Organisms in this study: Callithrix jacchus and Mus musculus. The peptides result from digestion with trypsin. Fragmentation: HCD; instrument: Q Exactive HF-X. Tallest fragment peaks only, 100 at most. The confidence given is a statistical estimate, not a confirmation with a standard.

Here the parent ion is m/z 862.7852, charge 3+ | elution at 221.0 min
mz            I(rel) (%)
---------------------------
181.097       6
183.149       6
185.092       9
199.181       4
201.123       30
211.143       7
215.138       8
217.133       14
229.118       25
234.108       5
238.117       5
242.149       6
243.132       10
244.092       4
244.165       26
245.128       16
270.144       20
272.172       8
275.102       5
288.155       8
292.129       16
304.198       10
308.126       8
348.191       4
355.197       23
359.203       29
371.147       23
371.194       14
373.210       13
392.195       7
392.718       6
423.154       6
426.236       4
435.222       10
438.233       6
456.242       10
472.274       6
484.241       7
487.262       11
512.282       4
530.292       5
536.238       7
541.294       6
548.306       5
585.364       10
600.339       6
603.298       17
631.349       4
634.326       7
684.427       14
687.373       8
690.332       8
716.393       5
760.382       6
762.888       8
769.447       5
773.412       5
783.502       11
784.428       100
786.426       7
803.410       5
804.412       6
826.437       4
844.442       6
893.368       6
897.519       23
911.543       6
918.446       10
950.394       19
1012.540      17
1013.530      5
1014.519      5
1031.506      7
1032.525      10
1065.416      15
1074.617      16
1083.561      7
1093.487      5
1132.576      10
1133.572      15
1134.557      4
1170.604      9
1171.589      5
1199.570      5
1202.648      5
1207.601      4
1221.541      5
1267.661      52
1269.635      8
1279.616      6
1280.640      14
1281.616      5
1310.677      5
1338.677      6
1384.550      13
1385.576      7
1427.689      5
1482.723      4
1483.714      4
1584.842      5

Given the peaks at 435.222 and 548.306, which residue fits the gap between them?
The difference is 113.084, which corresponds to leucine or isoleucine (L/I), residue mass 113.084.

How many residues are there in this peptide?
26 amino acid residues.

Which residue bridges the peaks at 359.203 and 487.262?
A difference of 128.059 is observed; it matches glutamine (Q), residue mass 128.059.

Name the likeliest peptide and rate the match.
STVFLSVGAIEGSAPSADLPSLQPSR (confident)

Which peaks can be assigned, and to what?
y7 = 784.43, y12 = 1267.66, y3 = 359.20, y8 = 897.52, b3-18 = 270.14, y9 = 1012.54, y2-17 = 245.13, internal GAIE = 371.19, y4 = 487.26, b4 = 435.22, y19-17(2+) = 918.45, y11 = 1170.60, b3 = 288.16, y6 = 687.37, internal PSADL = 484.24, y12(2+) = 634.33, y10 = 1083.56, b9-18 = 844.44, internal GAI = 242.15, y7(2+) = 392.72, y13 = 1338.68, y5 = 600.34, b8-18 = 773.41, b5-18 = 530.29, b7-18 = 716.39, b5 = 548.31, internal TVF = 348.19, internal PSLQ = 426.24

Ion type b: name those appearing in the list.
b3, b4 and b5.

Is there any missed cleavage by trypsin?
No.

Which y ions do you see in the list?
y3, y4, y5, y6, y7, y8, y9, y10, y11, y12 and y13.